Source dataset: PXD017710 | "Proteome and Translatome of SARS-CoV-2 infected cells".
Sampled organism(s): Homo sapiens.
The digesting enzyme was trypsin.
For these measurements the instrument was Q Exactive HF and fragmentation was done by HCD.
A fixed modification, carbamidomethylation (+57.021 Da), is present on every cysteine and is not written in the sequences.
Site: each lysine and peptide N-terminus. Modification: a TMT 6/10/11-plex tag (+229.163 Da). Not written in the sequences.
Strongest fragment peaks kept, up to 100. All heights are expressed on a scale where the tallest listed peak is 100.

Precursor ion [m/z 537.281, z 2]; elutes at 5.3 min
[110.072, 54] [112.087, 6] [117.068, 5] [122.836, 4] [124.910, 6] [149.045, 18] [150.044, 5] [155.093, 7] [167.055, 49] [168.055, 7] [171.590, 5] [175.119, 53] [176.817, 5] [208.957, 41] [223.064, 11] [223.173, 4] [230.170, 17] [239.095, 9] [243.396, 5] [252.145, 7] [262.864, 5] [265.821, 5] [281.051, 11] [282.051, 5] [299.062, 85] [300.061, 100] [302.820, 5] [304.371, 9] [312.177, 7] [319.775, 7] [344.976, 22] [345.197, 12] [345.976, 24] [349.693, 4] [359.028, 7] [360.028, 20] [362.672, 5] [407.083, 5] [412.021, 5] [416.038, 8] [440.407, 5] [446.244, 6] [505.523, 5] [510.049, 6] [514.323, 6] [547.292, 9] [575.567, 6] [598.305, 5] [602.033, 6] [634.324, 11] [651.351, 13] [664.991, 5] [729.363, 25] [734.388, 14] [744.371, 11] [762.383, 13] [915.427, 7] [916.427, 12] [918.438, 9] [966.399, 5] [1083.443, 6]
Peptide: DTTSQHR [98%]
Chemical formula: C40[13C]4H73N14[15N]O16 | Bonds covered: 6 of 6 | Order taken from the database: none
Marked peaks:
imm(H) 110.072
imm(R-NH3) 112.087
y1 175.119
tag ion 230.170
y2 312.177
b1 345.197
b2 446.244
b3 547.292
b4 634.324
y6 729.363
a5 734.388
b5-H2O 744.371
b5 762.383